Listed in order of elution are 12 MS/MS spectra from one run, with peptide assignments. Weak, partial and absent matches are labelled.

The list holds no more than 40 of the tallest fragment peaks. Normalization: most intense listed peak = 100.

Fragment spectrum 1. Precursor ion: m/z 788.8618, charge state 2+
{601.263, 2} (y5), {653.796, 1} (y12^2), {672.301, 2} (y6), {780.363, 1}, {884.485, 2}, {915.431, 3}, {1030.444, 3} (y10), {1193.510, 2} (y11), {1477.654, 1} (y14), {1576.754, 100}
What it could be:
- VGNLYDSGVAHSDSR - fairly confident, 90%

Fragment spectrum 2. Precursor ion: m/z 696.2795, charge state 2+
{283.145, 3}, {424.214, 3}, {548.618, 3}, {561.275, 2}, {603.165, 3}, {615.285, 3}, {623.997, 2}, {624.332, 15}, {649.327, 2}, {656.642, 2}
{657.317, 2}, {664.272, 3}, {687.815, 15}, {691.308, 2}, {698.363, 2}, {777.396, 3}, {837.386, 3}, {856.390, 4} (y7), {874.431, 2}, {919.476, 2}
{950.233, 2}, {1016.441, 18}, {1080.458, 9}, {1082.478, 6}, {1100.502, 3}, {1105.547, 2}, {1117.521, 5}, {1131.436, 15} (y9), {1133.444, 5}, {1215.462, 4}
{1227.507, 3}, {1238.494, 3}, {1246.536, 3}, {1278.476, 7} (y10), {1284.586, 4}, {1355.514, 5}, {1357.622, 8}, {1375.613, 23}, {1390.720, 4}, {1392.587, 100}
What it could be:
- IM(ox)DC(cam)C(cam)ETATFK - fairly confident, 90%

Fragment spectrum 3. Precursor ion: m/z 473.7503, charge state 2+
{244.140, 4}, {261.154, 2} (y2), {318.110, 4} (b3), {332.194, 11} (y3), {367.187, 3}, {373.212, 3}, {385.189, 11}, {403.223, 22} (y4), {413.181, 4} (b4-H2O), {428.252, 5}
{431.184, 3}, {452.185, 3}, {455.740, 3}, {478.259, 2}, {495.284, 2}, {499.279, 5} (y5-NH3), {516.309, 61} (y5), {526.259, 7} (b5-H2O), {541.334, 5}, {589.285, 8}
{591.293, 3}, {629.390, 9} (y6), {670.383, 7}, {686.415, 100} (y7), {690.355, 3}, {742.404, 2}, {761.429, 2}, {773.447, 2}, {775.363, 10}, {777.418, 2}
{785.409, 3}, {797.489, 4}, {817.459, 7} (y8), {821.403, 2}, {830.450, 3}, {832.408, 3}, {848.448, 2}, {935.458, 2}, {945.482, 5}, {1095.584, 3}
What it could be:
- EMGILAANK - confident, 99%

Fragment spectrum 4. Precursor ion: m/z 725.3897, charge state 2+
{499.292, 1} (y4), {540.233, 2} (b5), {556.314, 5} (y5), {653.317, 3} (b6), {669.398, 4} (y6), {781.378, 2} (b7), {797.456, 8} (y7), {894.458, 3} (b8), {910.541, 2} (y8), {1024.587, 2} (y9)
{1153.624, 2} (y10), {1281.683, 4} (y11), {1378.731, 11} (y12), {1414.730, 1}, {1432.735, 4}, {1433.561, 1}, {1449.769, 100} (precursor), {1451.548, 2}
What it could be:
- APQENIQLGPQVR - confident, 99%

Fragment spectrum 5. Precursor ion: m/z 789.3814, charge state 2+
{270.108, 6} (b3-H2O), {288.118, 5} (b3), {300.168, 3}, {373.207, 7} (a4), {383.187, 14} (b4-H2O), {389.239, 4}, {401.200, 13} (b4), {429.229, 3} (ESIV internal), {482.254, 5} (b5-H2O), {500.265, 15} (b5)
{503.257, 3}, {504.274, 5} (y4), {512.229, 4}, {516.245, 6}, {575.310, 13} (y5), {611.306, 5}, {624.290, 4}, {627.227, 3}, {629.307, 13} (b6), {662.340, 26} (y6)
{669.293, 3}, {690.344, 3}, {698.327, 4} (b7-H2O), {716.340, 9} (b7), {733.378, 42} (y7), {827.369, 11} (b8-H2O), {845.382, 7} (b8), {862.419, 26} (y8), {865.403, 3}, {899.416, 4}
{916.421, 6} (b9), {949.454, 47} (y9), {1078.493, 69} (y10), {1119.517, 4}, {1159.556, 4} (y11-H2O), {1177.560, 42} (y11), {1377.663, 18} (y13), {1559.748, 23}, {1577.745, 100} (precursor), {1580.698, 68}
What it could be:
- AESIVESEASADTIR - confident, 99%

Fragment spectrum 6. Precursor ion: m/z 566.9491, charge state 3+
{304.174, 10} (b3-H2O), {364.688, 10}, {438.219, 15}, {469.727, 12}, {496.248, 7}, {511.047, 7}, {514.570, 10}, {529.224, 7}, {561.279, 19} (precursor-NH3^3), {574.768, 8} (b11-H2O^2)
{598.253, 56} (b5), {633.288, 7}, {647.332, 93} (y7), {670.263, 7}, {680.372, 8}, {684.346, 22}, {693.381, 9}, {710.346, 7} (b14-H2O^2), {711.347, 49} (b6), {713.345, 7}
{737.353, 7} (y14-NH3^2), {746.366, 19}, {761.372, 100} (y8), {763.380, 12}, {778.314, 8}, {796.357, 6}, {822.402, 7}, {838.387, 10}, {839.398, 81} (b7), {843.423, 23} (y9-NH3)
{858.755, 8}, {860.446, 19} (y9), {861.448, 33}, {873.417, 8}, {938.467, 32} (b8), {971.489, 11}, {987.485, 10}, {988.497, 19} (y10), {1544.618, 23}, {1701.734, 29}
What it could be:
- AHLM(ox)EIQVNGGSIADK - fairly confident, 90%

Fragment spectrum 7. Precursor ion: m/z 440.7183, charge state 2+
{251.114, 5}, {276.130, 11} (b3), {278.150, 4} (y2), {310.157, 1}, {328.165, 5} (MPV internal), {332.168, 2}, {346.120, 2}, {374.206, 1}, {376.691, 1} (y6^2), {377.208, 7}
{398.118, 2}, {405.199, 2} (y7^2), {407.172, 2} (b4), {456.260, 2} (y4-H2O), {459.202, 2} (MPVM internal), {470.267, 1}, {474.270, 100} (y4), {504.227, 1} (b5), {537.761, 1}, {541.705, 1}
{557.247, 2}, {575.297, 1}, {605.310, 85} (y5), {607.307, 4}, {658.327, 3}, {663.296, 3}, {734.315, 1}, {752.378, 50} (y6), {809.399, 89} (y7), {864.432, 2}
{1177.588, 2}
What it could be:
- AGFMPVMK - confident, 99%

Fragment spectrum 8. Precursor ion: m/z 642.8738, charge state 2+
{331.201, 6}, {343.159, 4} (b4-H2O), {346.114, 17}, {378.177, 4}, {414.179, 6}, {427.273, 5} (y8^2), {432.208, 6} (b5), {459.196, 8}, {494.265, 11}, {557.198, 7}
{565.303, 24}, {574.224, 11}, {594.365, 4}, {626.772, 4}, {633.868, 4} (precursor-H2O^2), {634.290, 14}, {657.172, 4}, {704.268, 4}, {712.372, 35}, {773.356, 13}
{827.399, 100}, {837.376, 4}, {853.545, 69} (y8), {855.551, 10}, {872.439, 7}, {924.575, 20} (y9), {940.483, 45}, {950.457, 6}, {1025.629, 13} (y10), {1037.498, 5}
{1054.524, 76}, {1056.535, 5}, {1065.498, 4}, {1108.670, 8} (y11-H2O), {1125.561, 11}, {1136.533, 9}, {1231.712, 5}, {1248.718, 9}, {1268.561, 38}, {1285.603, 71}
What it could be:
- ASTTAPVNIAVIK - fairly confident, 90%

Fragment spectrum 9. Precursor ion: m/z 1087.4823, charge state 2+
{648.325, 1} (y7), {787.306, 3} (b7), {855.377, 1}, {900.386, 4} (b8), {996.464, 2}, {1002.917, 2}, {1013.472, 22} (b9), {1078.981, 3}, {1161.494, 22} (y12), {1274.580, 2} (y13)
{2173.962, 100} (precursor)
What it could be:
- GLQDDEELLPEDGDTGSAANK - tentative, 60%

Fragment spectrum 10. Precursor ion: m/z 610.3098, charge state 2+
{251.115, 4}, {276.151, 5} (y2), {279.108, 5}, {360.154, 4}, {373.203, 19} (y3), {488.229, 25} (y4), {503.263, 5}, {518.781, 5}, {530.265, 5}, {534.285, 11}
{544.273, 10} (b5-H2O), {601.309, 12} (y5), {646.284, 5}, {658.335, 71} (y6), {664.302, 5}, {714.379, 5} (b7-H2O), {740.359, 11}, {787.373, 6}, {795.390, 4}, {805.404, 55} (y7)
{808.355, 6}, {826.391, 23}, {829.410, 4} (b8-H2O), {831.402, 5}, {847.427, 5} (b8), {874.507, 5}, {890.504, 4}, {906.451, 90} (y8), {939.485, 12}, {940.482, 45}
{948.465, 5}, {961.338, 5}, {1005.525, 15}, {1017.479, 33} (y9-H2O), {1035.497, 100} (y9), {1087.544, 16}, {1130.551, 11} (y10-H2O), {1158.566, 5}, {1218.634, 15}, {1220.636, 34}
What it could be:
- ALETFGLDPEK - confident, 99%

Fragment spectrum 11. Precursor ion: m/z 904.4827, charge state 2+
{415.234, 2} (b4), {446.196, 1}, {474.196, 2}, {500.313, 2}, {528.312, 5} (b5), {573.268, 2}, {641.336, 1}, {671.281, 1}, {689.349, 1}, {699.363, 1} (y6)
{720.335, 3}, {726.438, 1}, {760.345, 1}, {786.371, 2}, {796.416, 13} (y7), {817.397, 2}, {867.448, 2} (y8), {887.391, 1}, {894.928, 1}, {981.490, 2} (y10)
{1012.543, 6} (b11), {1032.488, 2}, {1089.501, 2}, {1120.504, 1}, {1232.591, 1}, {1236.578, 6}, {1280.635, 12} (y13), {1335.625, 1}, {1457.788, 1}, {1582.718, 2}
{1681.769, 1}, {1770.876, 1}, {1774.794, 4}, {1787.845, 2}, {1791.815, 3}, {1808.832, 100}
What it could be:
- LIMGLPTTGGAPPPQETK - fairly confident, 90%

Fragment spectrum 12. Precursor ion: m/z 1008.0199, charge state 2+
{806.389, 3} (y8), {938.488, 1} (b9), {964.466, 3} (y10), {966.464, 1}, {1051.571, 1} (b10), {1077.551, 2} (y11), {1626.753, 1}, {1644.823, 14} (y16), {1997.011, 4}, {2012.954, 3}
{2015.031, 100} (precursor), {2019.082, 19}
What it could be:
- LSGLPENQVLGTGTSLDSAR - tentative, 60%

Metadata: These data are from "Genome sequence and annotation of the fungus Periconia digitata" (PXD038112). The sample was taken from Periconia digitata. Experimental condition: strain: Y3 (CNCM I-4278); material: mycelium. Peptides were generated by digestion with trypsin. Mass spectrometer used: timsTOF Pro.